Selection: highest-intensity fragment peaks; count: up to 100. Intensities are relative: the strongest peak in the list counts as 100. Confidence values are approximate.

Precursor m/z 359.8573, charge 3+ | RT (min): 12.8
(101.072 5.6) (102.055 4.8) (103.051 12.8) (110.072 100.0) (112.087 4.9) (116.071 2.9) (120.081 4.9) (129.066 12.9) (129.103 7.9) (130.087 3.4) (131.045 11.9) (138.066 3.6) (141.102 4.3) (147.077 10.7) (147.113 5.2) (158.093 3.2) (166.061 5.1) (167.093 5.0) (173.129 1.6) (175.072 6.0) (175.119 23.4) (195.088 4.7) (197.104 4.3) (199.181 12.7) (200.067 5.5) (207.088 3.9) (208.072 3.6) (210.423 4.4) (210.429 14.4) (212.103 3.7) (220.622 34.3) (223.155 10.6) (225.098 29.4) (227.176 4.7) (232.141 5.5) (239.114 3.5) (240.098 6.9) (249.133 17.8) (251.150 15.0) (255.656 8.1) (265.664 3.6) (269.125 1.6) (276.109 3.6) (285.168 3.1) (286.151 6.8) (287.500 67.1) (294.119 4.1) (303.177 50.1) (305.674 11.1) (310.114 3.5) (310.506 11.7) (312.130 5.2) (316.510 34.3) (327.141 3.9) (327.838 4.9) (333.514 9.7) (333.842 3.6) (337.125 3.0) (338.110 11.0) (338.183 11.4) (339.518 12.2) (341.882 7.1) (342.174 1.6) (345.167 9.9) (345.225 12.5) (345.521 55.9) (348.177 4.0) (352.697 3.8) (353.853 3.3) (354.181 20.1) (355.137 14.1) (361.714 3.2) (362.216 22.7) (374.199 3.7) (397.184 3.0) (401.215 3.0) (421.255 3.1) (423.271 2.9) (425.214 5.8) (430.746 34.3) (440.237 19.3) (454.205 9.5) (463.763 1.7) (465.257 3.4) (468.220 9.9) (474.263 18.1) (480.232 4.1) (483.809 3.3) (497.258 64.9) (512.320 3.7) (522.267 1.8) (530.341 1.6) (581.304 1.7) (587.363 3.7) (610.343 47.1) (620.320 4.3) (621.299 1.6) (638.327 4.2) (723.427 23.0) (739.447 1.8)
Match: [Carbamyl]-SSHLIGHQR (0.99)
PTMs: carbamylation on the N-terminus; Molecular formula: C44H72N18O14; Residues whose order the peaks leave open: none
Fragment matches: y1 at 175.119 | y2 at 303.177 | y3 at 440.237 | y3++ at 220.622 | y4 at 497.258 | y4++ at 249.133 | y5 at 610.343 | y5++ at 305.674 | y6 at 723.427 | y6++ at 362.216 | y7++ at 430.746 | y7+++ at 287.500 | y8++ at 474.263 | y8+++ at 316.510 | b1 at 131.045 | b3 at 355.137 | b4 at 468.220 | b5 at 581.304 | b6 at 638.327 | y1-NH3 at 158.093 | y2-H2O at 285.168 | y2-NH3 at 286.151 | y4-NH3 at 480.232 | y8-H2O++ at 465.257 | b2-H2O at 200.067 | b3-H2O at 337.125 | b6-H2O at 620.320 | a1 at 103.051 | a3 at 327.141 | precursor-H2O+++ at 353.853 | precursor-NH3+++ at 354.181 | int. GH-CO at 167.093 | int. GH at 195.088 | int. SH-CO at 197.104 | int. LI-CO at 199.181 | int. SH-H2O at 207.088 | int. HL-CO at 223.155 | int. SH at 225.098 | int. LI at 227.176 | int. HL at 251.150 | int. SHL at 338.183 | int. HLIG at 421.255 | imm Q at 101.072 | imm H at 110.072 | imm R-NH3 at 112.087

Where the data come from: Source organism: Homo sapiens. Sample details: strain: U2OS; material: cells; method: Q Exactive HF; fraction: F4. Fragmentation: HCD.